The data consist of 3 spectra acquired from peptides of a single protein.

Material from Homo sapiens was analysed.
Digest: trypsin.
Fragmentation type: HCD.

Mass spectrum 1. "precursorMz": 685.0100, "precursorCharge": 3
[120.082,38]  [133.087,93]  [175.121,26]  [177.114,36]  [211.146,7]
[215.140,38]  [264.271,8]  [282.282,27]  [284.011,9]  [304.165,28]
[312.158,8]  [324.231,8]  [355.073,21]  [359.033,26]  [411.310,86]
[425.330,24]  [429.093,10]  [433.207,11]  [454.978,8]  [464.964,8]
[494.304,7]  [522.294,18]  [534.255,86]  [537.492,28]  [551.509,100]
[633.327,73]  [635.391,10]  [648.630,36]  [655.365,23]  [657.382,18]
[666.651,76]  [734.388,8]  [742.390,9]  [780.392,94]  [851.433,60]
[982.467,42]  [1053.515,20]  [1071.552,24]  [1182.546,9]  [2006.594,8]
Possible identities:
* EISPLLSMEAMAFVTEER, probability 99%
Peaks accounted for:
[120.082,38][imm F]  [133.087,93][n/a]  [175.121,26][y1+]  [177.114,36][n/a]  [211.146,7][internal-PL]
[215.140,38][a2+]  [264.271,8][n/a]  [282.282,27][n/a]  [284.011,9][n/a]  [304.165,28][y2+]
[312.158,8][b3-H2O+]  [324.231,8][internal-PLL]  [355.073,21][n/a]  [359.033,26][n/a]  [411.310,86][n/a]
[425.330,24][n/a]  [429.093,10][n/a]  [433.207,11][y3+]  [454.978,8][n/a]  [464.964,8][n/a]
[494.304,7][n/a]  [522.294,18][b5-H2O+]  [534.255,86][y4+]  [537.492,28][n/a]  [551.509,100][n/a]
[633.327,73][y5+]  [635.391,10][b6-H2O+]  [648.630,36][n/a]  [655.365,23][n/a]  [657.382,18][n/a]
[666.651,76][n/a]  [734.388,8][n/a]  [742.390,9][n/a]  [780.392,94][y6+]  [851.433,60][y7+]
[982.467,42][y8+]  [1053.515,20][y9+]  [1071.552,24][b10+]  [1182.546,9][y10+]  [2006.594,8][n/a]

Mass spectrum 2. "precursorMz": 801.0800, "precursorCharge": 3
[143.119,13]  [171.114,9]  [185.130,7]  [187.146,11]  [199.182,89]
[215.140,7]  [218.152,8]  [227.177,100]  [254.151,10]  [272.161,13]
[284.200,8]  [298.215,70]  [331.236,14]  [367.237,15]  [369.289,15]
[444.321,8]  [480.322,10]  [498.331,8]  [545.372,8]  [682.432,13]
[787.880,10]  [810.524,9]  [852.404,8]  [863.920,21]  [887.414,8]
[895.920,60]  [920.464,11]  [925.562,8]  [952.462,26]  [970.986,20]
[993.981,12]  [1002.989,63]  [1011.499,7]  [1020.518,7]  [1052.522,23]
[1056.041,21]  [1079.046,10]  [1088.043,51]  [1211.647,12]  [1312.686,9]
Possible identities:
* ILAVTISEM[Oxidation]DTGNDDKHTLLAK, probability 90%
Peaks accounted for:
[143.119,13][internal-AV-CO]  [171.114,9][internal-AV]  [185.130,7][internal-LA]  [187.146,11][internal-TI-CO]  [199.182,89][a2+]
[215.140,7][internal-TI]  [218.152,8][y2+]  [227.177,100][b2+]  [254.151,10][internal-AVT-H2O]  [272.161,13][internal-AVT]
[284.200,8][internal-LAV]  [298.215,70][b3+]  [331.236,14][y3+]  [367.237,15][n/a]  [369.289,15][n/a]
[444.321,8][y4+]  [480.322,10][b5-H2O+]  [498.331,8][b5+]  [545.372,8][y5+]  [682.432,13][y6+]
[787.880,10][y14++]  [810.524,9][y7+]  [852.404,8][y15++]  [863.920,21][y16-CH4SO++]  [887.414,8][y16-NH3++]
[895.920,60][y16++]  [920.464,11][y17-CH4SO++]  [925.562,8][n/a]  [952.462,26][y17++]  [970.986,20][y18-CH4SO++]
[993.981,12][y18-H2O++]  [1002.989,63][y18++]  [1011.499,7][n/a]  [1020.518,7][y19-CH4SO++]  [1052.522,23][y19++]
[1056.041,21][y20-CH4SO++]  [1079.046,10][n/a]  [1088.043,51][y20++]  [1211.647,12][y11+]  [1312.686,9][y12+]

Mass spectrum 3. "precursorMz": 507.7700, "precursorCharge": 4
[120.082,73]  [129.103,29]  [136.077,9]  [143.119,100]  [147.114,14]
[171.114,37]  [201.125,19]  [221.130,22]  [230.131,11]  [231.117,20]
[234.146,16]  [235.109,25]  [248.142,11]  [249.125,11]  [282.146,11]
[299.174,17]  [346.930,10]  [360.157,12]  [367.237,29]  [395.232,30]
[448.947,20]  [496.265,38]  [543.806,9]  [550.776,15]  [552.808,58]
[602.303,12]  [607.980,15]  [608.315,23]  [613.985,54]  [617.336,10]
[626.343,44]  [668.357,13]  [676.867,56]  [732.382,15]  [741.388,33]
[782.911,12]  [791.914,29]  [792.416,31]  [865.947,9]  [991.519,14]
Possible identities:
* AVQFTETFLTERDKQSK, probability 99%
Peaks accounted for:
[120.082,73][imm F]  [129.103,29][y1-H2O+]  [136.077,9][n/a]  [143.119,100][a2+]  [147.114,14][y1+]
[171.114,37][b2+]  [201.125,19][n/a]  [221.130,22][internal-FT-CO]  [230.131,11][n/a]  [231.117,20][n/a]
[234.146,16][y2+]  [235.109,25][n/a]  [248.142,11][n/a]  [249.125,11][internal-FT]  [282.146,11][b3-NH3+]
[299.174,17][b3+]  [346.930,10][n/a]  [360.157,12][n/a]  [367.237,29][n/a]  [395.232,30][n/a]
[448.947,20][n/a]  [496.265,38][y8++]  [543.806,9][y9-H2O++]  [550.776,15][n/a]  [552.808,58][y9++]
[602.303,12][n/a]  [607.980,15][n/a]  [608.315,23][n/a]  [613.985,54][n/a]  [617.336,10][y10-H2O++]
[626.343,44][y10++]  [668.357,13][y11-NH3++]  [676.867,56][y11++]  [732.382,15][y12-H2O++]  [741.388,33][y12++]
[782.911,12][y13-H2O++]  [791.914,29][y13++]  [792.416,31][y13++ 13C]  [865.947,9][n/a]  [991.519,14][y8+]

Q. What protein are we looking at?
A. Short transient receptor potential channel 4-associated protein (TRPC4AP, Q8TEL6).

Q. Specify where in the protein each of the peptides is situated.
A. AVQFTETFLTERDKQSK (54-70), EISPLLSMEAMAFVTEER (100-117), ILAVTISEMDTGNDDKHTLLAK (248-269).

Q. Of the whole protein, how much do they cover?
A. 57 of 797 residues, which is 7%.